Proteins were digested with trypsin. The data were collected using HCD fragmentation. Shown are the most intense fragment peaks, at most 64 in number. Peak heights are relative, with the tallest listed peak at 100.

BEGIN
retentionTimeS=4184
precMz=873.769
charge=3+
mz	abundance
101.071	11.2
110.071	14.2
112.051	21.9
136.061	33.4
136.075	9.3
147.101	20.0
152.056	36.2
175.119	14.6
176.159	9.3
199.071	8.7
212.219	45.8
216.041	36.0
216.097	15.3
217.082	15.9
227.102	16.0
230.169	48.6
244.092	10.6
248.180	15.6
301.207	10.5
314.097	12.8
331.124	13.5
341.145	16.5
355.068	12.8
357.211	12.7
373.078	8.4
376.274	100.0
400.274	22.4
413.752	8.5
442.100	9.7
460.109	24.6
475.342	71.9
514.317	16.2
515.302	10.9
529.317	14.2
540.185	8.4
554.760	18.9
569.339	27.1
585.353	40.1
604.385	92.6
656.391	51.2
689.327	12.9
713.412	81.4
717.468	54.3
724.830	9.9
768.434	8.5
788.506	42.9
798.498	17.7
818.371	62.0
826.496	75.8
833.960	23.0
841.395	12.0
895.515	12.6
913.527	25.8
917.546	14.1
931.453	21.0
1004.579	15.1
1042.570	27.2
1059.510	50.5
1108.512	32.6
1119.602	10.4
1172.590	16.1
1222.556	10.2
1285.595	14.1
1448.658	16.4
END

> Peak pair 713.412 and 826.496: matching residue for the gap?
Observed difference: 113.084. Matching residue: leucine or isoleucine (L/I). Residue mass: 113.084.

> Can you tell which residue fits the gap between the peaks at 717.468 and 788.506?
They sit 71.038 apart, and that matches alanine (A) (residue mass 71.037).

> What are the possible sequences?
- [+229.1629]-AVNAAGLSEY[+79.9663]SQDSEAIEVK[+229.1629] (0.98)

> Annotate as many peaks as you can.
| m/z | ion |
|---|---|
| 376.274 | y1 |
| 475.342 | y2 |
| 604.385 | y3 |
| 717.468 | y4 |
| 788.506 | y5 |
| 917.546 | y6 |
| 1004.579 | y7 |
| 1119.602 | y8 |
| 301.207 | b1 |
| 400.274 | b2 |
| 514.317 | b3 |
| 585.353 | b4 |
| 656.391 | b5 |
| 713.412 | b6 |
| 826.496 | b7 |
| 913.527 | b8 |
| 1042.570 | b9 |
| 1285.595 | b10 |
| 895.515 | b8-18 |
| 798.498 | a7 |
| 199.071 | internal SE-18 |
| 216.097 | internal SQ |
| 217.082 | internal SE |
| 244.092 | internal QD |
| 331.124 | internal SQD |
| 355.068 | internal EY[+79.9663]-18 |
| 373.078 | internal EY[+79.9663] |
| 442.100 | internal SEY[+79.9663]-18 |
| 460.109 | internal SEY[+79.9663] |
| 101.071 | immonium Q |
| 136.075 | immonium Y |
| 216.041 | immonium Y(ph) |
| 230.169 | intact tag |